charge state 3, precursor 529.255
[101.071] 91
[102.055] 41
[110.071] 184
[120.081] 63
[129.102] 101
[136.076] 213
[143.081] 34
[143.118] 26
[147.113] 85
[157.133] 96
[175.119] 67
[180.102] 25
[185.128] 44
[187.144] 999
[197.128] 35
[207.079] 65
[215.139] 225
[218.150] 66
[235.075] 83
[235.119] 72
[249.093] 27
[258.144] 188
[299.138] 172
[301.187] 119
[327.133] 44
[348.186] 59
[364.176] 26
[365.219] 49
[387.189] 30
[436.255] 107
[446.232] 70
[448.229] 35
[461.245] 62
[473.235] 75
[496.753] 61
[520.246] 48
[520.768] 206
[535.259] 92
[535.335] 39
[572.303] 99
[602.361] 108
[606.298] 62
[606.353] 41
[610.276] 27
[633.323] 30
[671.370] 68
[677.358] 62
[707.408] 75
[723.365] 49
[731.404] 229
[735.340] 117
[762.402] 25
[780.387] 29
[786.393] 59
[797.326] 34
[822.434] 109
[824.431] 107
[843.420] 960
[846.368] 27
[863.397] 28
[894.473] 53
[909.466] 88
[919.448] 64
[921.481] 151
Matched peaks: [(101.071, "imm(Q)"), (102.055, "imm(E)"), (110.071, "imm(H)"), (157.133, "a2"), (175.119, "y1"), (185.128, "b2"), (448.229, "y3"), (535.259, "y4"), (606.298, "y5"), (610.276, "b5"), (723.365, "b6"), (735.340, "y6"), (846.368, "y7-NH3"), (863.397, "y7")]
Proposed sequence: ALQHC(cam)LQEASSWR (high)
Calculated monoisotopic mass: 1584.7467 Da; Bonds covered: 8 of 12; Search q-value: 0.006; Organism: Rhizobium johnstonii
Apparently also in the isolation window: TIGDVVGDGPK, charge 2, m/z 529.28; its peaks: y1 147.113, b2 215.139, y3 301.187, b4 387.189, y5 473.235, y6 572.303, y7 671.370, y8 786.393, y9 843.420

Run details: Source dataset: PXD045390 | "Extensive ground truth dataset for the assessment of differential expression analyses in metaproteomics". Digested with trypsin. The mass spectrometer used was Orbitrap Exploris 480, with HCD as the fragmentation method.